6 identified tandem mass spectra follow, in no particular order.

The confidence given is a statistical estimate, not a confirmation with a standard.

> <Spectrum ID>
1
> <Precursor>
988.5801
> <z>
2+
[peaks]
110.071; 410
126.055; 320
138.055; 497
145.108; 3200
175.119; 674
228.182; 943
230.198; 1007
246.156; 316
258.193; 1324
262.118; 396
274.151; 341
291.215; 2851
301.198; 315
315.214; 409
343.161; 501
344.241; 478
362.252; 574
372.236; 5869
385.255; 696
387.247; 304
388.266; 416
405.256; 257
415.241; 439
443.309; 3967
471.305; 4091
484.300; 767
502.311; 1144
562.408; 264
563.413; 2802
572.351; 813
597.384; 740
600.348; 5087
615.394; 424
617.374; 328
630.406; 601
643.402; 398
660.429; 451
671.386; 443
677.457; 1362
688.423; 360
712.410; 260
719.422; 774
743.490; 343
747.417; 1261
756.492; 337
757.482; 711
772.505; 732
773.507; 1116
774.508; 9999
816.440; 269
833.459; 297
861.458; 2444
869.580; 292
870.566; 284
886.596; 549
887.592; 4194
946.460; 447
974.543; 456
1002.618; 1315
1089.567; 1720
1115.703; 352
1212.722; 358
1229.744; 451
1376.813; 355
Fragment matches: y4 at 774.508, b3 at 372.236, b5 at 600.348, y5 at 887.592, b4 at 471.305, a4 at 443.309, intact tag at 145.108, y1 at 291.215, y2 at 563.413, b7 at 861.458, b9 at 1089.567, y3 at 677.457, b1 at 258.193, y6 at 1002.618, b6 at 747.417, a1 at 230.198, a5 at 572.351, a6 at 719.422, internal PNK[iTRAQ4plex] at 484.300, internal LPNK[iTRAQ4plex] at 597.384, y4-NH3 at 757.482, internal NID at 343.161, a3 at 344.241, b8 at 974.543, y3-NH3 at 660.429, y8 at 1229.744, b2 at 315.214, internal FN at 262.118, y8-NH3 at 1212.722, y9 at 1376.813, y7 at 1115.703, y4-H2O at 756.492, internal NK[iTRAQ4plex] at 387.247, a7 at 833.459, y5-NH3 at 870.566
Proposed peptide: [iTRAQ4plex]-LGGVEFNIDLPNK[iTRAQ4plex]K[iTRAQ4plex] 99%
Modifications: an iTRAQ 4-plex tag on the N-terminus, an iTRAQ 4-plex tag on K13 and an iTRAQ 4-plex tag on K14
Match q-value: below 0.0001
Protein: Copper transport protein ATOX1 (Atox1, O08997)
Species: Mus musculus
Measured neutral mass: 1975.146 Da

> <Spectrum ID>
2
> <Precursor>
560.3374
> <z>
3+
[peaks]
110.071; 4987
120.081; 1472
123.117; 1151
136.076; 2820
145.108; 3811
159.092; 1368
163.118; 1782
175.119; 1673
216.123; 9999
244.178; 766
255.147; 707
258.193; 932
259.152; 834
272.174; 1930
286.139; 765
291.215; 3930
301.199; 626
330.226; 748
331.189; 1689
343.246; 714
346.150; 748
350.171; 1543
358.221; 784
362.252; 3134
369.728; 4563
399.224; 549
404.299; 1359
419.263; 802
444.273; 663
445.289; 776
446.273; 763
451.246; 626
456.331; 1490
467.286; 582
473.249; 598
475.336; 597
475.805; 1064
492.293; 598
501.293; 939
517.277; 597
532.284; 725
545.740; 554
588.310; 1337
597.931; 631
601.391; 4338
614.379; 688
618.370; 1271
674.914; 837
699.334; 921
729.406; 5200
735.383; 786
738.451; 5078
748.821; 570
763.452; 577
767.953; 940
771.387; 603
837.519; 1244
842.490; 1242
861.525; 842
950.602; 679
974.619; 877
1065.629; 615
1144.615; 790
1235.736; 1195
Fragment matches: b5 at 729.406, y5 at 738.451, immonium H at 110.071, y5++ at 369.728, y4 at 601.391, intact tag at 145.108, y2 at 272.174, b1 at 331.189, y1 at 175.119, immonium W at 159.092, y10++ at 618.370, y6 at 837.519, b6 at 842.490, y10 at 1235.736, y7++ at 475.805, b3 at 501.293, y11++ at 674.914, y6++ at 419.263, internal GLD at 286.139, internal GK[iTRAQ4plex] at 330.226, y2-NH3 at 255.147, b4 at 614.379, y7 at 950.602, b2 at 444.273, y4++ at 301.199, y8 at 1065.629, internal HGK[iTRAQ4plex] at 467.286, internal IGLD at 399.224
Proposed peptide: [iTRAQ4plex]-WIGLDLVHGK[iTRAQ4plex]PR 99%
Modifications: an iTRAQ 4-plex tag on the N-terminus and an iTRAQ 4-plex tag on K10
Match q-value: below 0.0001
Protein: T-complex protein 1 subunit alpha (Tcp1, P11983)
Species: Mus musculus
Measured neutral mass: 1677.990 Da

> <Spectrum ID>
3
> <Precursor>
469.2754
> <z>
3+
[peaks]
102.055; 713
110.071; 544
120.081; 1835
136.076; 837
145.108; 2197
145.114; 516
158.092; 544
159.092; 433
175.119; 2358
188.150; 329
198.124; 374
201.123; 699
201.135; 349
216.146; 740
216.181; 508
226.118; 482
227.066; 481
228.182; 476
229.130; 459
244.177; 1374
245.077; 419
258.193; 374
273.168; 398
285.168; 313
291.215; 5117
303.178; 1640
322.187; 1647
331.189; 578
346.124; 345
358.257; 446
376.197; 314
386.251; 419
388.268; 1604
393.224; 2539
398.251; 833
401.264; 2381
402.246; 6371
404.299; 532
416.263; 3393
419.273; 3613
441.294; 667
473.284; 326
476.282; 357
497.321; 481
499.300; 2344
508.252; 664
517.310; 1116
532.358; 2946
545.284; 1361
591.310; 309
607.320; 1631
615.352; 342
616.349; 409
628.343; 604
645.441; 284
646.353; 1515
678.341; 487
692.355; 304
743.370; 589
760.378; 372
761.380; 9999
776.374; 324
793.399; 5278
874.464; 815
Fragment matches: b6 at 761.380, y2-NH3 at 402.246, y1 at 291.215, y2 at 419.273, b3 at 416.263, y3 at 532.358, y2-H2O at 401.264, b4-H2O at 499.300, intact tag at 145.108, b2 at 303.178, a3 at 388.268, b5 at 646.353, b4 at 517.310, b3-H2O at 398.251, b7 at 874.464, b1 at 216.146, immonium E at 102.055, internal SI at 201.123, b5-H2O at 628.343, b6-H2O at 743.370, internal ED-H2O at 227.066, internal ED at 245.077, internal TED at 346.124, a1 at 188.150, b2-H2O at 285.168, y4 at 645.441
Proposed peptide: [iTRAQ4plex]-ASITEDLLQK[iTRAQ4plex] 99%
Modifications: an iTRAQ 4-plex tag on the N-terminus and an iTRAQ 4-plex tag on K10
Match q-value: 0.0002
Protein: Stabilizer of axonemal microtubules 5 (Saxo5, G3XA23)
Species: Mus musculus
Measured neutral mass: 1404.804 Da

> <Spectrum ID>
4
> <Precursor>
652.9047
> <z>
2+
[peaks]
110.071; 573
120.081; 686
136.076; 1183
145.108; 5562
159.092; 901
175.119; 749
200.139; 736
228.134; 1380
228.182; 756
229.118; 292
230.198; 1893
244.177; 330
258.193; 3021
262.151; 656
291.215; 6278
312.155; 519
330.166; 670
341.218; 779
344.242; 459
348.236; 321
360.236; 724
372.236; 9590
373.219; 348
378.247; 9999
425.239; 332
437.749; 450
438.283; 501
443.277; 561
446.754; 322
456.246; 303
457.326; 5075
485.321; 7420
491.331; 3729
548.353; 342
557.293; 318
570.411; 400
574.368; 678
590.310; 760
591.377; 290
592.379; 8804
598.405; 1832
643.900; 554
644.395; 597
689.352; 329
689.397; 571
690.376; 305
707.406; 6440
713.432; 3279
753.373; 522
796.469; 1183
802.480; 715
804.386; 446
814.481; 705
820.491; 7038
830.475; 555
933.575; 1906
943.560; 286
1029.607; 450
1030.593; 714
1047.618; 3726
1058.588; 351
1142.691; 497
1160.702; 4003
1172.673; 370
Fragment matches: y2 at 378.247, b2 at 372.236, y4 at 592.379, b3 at 485.321, y6 at 820.491, y5 at 707.406, y1 at 291.215, intact tag at 145.108, a3 at 457.326, y3 at 491.331, y8 at 1047.618, b5 at 713.432, b1 at 258.193, y7 at 933.575, a1 at 230.198, b4 at 598.405, internal NI at 228.134, b6-H2O at 796.469, internal NIL at 341.218, internal NI-CO at 200.139, y2-H2O at 360.236, y6-H2O at 802.480, y8-NH3 at 1030.593, b6 at 814.481, y4-H2O at 574.368, internal LDT at 330.166, precursor-NH3++ at 644.395, y5-H2O at 689.397, precursor-H2O++ at 643.900, internal LDT-H2O at 312.155, a2 at 344.242, y8-H2O at 1029.607, a4 at 570.411, y5-NH3 at 690.376, internal NILD at 456.246, internal LD at 229.118
Proposed peptide: [iTRAQ4plex]-LNILDTLSK[iTRAQ4plex] 99%
Modifications: an iTRAQ 4-plex tag on the N-terminus and an iTRAQ 4-plex tag on K9
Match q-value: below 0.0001
Protein: 26S proteasome non-ATPase regulatory subunit 2 (Psmd2, Q8VDM4)
Species: Mus musculus
Measured neutral mass: 1303.795 Da

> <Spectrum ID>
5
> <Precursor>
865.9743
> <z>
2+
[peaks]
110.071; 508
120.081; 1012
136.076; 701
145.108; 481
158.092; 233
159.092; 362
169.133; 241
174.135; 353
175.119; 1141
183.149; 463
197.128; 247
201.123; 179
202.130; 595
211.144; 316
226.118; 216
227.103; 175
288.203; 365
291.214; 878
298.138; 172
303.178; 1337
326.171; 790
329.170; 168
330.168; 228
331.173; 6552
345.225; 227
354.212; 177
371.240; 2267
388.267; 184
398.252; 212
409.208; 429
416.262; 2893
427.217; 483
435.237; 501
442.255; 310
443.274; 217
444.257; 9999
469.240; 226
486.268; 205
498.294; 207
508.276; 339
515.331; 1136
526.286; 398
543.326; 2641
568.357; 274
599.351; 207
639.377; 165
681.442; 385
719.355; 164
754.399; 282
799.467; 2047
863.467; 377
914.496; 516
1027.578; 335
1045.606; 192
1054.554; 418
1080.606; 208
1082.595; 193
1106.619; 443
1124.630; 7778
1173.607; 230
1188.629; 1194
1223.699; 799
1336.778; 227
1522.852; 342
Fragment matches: b3 at 444.257, y10-CH4SO at 1124.630, b2 at 331.173, a3 at 416.262, b4 at 543.326, y3-CH4SO at 371.240, y7-CH4SO at 799.467, a2 at 303.178, y10 at 1188.629, y1 at 175.119, a4 at 515.331, y11-CH4SO at 1223.699, internal PLD at 326.171, b1 at 202.130, y8-CH4SO at 914.496, y3 at 435.237, internal PLDT at 427.217, intact tag at 145.108, internal PL-CO at 183.149, internal PLDTV at 526.286, y7 at 863.467, y2 at 288.203, a1 at 174.135, y9-CH4SO at 1027.578, internal PL at 211.144, internal VP at 197.128, internal VP-CO at 169.133, y1-NH3 at 158.092, internal LDT at 330.168, y12-CH4SO at 1336.778, y5-CH4SO at 599.351, y4-CH4SO at 486.268, internal TV at 201.123
Proposed peptide: [iTRAQ4plex]-GELVPLDTVLDM[Oxidation]LR 99%
Modifications: an iTRAQ 4-plex tag on the N-terminus and oxidation on M12
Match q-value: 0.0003
Protein: Adenylate kinase isoenzyme 1 (Ak1, Q9R0Y5)
Species: Mus musculus
Measured neutral mass: 1729.934 Da

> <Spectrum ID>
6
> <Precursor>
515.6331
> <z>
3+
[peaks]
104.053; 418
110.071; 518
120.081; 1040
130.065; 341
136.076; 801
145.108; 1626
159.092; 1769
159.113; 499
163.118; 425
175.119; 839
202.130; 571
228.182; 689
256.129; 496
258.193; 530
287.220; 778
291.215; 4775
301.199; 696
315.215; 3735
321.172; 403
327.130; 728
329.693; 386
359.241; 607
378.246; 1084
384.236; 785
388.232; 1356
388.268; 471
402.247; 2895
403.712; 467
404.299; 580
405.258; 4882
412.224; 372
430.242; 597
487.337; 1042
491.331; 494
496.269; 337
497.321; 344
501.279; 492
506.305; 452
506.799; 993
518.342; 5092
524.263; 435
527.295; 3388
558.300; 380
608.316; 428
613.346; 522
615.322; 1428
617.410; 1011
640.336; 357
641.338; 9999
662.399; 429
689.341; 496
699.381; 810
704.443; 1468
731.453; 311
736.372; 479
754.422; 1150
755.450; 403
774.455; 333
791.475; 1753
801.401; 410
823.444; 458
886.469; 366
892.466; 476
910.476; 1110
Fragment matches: b5 at 641.338, y3 at 518.342, y2 at 405.258, y1 at 291.215, b2 at 315.215, b4 at 527.295, y6 at 791.475, intact tag at 145.108, y5 at 704.443, y2-NH3 at 388.232, b6 at 754.422, b8-H2O at 910.476, y4 at 617.410, a2 at 287.220, internal PDN at 327.130, b1 at 202.130, a5 at 613.346, b7-H2O at 823.444, y6-NH3 at 774.455
Proposed peptide: [iTRAQ4plex]-GLPDNISSVLNK[iTRAQ4plex] 99%
Modifications: an iTRAQ 4-plex tag on the N-terminus and an iTRAQ 4-plex tag on K12
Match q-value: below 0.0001
Protein: UTP--glucose-1-phosphate uridylyltransferase (Ugp2, Q91ZJ5)
Species: Mus musculus
Measured neutral mass: 1543.877 Da

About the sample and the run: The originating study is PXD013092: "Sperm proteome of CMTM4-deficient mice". The sample under study is from Mus musculus. The sample: material: sperm; itraq mix: Cmtm4 knockout and wild type. Proteins were subjected to digestion with trypsin. The mass spectrometer used for acquisition was Q Exactive.